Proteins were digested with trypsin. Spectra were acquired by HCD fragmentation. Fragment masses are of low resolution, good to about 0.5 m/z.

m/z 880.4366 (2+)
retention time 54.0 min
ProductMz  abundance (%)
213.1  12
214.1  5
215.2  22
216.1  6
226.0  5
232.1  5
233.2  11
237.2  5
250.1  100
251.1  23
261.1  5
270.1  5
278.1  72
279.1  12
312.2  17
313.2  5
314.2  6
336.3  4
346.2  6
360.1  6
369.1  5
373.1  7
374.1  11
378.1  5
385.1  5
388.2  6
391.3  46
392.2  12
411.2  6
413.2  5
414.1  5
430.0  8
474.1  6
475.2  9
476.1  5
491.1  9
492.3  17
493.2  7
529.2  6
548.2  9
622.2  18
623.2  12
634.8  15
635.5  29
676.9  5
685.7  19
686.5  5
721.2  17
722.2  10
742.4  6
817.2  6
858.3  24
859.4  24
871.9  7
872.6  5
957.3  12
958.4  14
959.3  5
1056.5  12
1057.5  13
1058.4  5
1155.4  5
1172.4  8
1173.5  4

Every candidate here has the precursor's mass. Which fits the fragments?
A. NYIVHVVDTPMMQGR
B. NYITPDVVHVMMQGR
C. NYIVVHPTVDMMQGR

The answer is NYITPDVVHVMMQGR, option B. Matches (b and y ions) = 10 for A, 16 for B and 8 for C.

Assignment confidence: near certain
Peak annotations: 250.1 [a2], 278.1 [b2], 391.3 [b3], 858.3 [y7], 215.2 [y2-NH3], 622.2 [y5], 492.3 [b4], 721.2 [y6], 634.8 [y11++], 957.3 [y8], 392.2 [b3 13C], 1056.5 [y9], 374.1 [b3-NH3], 722.2 [y6 13C], 475.2 [b4-NH3], 491.1 [y4], 430.0 [y7++], 493.2 [b4 13C], 373.1 [b3-H2O], 360.1 [y3], 232.1 [y2], 261.1 [b2-NH3]